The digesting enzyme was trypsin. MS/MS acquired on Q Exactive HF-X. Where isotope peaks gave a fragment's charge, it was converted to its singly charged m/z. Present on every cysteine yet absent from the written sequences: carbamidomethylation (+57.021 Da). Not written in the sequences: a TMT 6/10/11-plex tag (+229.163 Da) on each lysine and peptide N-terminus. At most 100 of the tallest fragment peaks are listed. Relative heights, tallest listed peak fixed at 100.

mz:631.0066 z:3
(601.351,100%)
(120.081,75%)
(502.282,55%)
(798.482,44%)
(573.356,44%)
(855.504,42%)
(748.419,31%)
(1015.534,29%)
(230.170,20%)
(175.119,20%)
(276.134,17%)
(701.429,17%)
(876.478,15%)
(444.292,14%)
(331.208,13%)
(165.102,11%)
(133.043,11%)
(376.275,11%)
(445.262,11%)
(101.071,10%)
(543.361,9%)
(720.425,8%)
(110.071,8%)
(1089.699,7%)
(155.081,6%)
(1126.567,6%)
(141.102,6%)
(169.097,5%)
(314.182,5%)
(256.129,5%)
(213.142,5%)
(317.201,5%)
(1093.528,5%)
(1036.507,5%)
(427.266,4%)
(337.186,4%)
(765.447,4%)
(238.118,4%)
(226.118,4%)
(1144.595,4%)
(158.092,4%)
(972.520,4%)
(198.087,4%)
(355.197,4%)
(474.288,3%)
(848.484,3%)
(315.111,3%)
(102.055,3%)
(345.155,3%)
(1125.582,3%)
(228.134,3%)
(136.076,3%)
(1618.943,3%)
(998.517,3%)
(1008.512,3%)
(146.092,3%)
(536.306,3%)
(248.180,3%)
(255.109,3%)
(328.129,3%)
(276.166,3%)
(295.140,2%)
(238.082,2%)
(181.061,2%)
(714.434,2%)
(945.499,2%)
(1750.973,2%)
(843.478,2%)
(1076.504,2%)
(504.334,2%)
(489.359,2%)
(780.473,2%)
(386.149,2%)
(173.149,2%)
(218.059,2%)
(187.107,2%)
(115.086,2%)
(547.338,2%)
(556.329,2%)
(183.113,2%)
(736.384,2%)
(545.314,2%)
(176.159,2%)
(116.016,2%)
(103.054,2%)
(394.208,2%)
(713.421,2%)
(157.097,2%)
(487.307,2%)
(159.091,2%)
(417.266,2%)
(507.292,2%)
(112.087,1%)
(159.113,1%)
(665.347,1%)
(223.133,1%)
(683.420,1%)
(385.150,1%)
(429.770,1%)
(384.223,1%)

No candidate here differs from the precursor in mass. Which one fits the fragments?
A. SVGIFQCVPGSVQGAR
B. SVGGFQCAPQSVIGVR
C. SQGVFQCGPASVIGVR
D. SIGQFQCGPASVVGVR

Answer: C

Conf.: 99%
Interpreted peaks: [(601.351, "b4"), (120.081, "F immonium"), (502.282, "b3"), (798.482, "y8"), (573.356, "a4"), (855.504, "y9"), (748.419, "b5"), (1015.534, "y10"), (230.170, "cleaved tag"), (175.119, "y1"), (276.134, "internal FQ"), (701.429, "y7"), (876.478, "b6"), (444.292, "y4"), (331.208, "y3"), (133.043, "C(cam) immonium"), (445.262, "b2"), (101.071, "Q immonium"), (543.361, "y5"), (720.425, "a5"), (155.081, "internal GP"), (1126.567, "y11-17"), (141.102, "internal PA-28"), (169.097, "internal PA"), (314.182, "y3-17"), (256.129, "internal PAS"), (317.201, "b1"), (1093.528, "b8"), (1036.507, "b7"), (427.266, "y4-17"), (238.118, "internal PAS-18"), (226.118, "internal GPA"), (158.092, "y1-17"), (355.197, "internal PASV"), (474.288, "a3"), (848.484, "a6"), (315.111, "internal CGP"), (1125.582, "y11-18"), (1008.512, "a7"), (1076.504, "b8-17"), (780.473, "y8-18"), (386.149, "internal CGPA"), (218.059, "internal CG"), (187.107, "internal SV"), (157.097, "internal GV"), (417.266, "a2"), (112.087, "R-17 immonium"), (159.113, "internal SV-28"), (683.420, "y7-18")]